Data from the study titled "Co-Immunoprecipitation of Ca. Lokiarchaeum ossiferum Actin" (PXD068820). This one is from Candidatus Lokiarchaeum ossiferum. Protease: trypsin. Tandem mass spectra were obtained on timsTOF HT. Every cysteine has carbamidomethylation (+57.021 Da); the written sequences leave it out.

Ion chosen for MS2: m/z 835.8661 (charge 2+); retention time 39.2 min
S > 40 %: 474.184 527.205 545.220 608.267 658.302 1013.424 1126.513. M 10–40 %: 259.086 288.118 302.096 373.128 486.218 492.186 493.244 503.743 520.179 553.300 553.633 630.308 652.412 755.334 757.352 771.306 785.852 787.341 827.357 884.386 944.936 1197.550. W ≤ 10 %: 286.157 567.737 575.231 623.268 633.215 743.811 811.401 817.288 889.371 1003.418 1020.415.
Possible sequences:
  TADGEAIEEFNMESK: 99%
Monoisotopic mass: 1669.7141 Da
Bonds covered: 7 of 14
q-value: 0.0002
Species: Candidatus Lokiarchaeum
Measured neutral mass: 1669.718 Da
Peak identities: [(608.27, "y5"), (755.33, "y6"), (884.39, "y7"), (1013.42, "y8"), (1126.51, "y9"), (1197.55, "y10"), (288.12, "b3"), (474.18, "b5"), (545.22, "b6"), (658.30, "b7"), (787.34, "b8"), (527.21, "b6-H2O"), (630.31, "a7"), (827.36, "prec-NH3 2+"), (302.10, "int. DGE")]